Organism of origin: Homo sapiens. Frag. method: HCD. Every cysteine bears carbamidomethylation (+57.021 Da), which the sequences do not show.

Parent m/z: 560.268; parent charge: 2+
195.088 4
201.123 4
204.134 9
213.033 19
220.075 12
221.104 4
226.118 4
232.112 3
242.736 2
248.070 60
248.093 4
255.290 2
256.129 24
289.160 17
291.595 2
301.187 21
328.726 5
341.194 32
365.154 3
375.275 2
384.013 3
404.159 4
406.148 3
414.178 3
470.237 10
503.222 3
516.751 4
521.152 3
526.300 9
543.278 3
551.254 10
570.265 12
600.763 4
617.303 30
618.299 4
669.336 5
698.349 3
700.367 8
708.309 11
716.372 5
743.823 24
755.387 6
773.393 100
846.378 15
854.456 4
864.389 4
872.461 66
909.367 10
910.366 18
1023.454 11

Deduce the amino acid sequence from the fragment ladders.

With a charge of 2+, the precursor at m/z 560.268 amounts to 1118.521 Da as a neutral molecule.

We read the y series from the C-terminus, starting from water plus a proton (19.018):
y2 204.134: +185.116 = maybe G + K; order not shown
y3 341.194: +137.060 = H
y4 470.237: +129.043 = maybe E
y5 617.303: +147.066 = F
y6 716.372: +99.069 = V
y7 773.393: +57.021 = G
y8 872.461: +99.068 = V
Spacing between the final y ion and MH+: 247.07 = maybe C(+57.02) + S; order not shown

b series from the N-terminal end, starting value H+ (1.007):
b2 248.070: +247.063 = maybe C(+57.02) + S; order not shown
b ion 404.159: +156.089 = maybe R, or G + V; order not shown

These singly charged ions give only part of the sequence: [gap 247.063]VGVF[gap 129.043]H[gap 185.116].

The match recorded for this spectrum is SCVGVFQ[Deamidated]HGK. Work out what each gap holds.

247.063 Da is SC[Carbamidomethyl], whose residues add up to 247.063.
129.043 Da is Q[Deamidated], whose residues add up to 129.043.
185.116 Da is GK, whose residues add up to 185.116.
Its calculated mass is 1118.518 Da, and the precursor gives 1118.521.

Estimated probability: 99%
Peaks accounted for:
- 195.088: internal HG
- 204.134: y2+
- 220.075: a2+
- 248.070: b2+
- 341.194: y3+
- 404.159: b4+
- 414.178: internal FQ[Deamidated]H
- 470.237: y4+
- 516.751: y9++
- 617.303: y5+
- 716.372: y6+
- 773.393: y7+
- 872.461: y8+